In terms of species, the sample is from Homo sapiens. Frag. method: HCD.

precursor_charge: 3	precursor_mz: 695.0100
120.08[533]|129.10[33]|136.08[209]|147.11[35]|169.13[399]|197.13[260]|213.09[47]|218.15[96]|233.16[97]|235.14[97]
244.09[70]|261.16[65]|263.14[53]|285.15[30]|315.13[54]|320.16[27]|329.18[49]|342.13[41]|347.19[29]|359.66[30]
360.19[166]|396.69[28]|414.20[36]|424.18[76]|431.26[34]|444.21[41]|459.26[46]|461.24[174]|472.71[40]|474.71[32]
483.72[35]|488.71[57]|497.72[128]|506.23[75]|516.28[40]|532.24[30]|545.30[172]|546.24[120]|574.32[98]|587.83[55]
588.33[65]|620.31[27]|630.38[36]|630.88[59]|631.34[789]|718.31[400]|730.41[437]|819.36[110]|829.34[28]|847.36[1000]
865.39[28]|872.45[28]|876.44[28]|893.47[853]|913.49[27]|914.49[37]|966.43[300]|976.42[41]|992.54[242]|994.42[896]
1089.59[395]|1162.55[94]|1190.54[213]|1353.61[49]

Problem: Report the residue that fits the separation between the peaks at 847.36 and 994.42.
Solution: It works out to 147.06, which fits phenylalanine (F) (residue mass 147.07).

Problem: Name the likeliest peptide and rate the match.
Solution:
- FRDSPDEFPVYVGINEAK	high

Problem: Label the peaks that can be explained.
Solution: 120.08 imm(F), 129.10 y1-H2O, 136.08 imm(Y), 147.11 y1, 169.13 internal PV-CO, 197.13 internal PV, 213.09 internal PD, 218.15 y2, 235.14 internal VY-CO, 244.09 internal NE, 263.14 internal VY, 285.15 internal GIN, 315.13 internal NEA, 320.16 internal YVG, 329.18 y3-H2O, 342.13 internal PDE, 347.19 y3, 359.66 b6++, 360.19 internal PVY, 414.20 internal GINE, 424.18 b7++, 444.21 y4-NH3, 459.26 internal PVYV, 461.24 y4, 488.71 b8-H2O++, 497.72 b8++, 506.23 b4, 516.28 internal PVYVG, 545.30 y10++, 546.24 b9++, 574.32 y5, 631.34 y6, 718.31 b6, 730.41 y7, 819.36 a7, 829.34 b7-H2O, 847.36 b7, 876.44 y8-NH3, 893.47 y8, 966.43 a8, 976.42 b8-H2O, 992.54 y9, 994.42 b8, 1089.59 y10, 1162.55 a10, 1190.54 b10, 1353.61 b11

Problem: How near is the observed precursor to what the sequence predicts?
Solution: The calculated m/z equals 695.0092; accordingly, the error equals +1.1 ppm.

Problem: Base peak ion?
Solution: For m/z 847.36, the assignment is b7: the first 7 residues (FRDSPDE), charge 1+.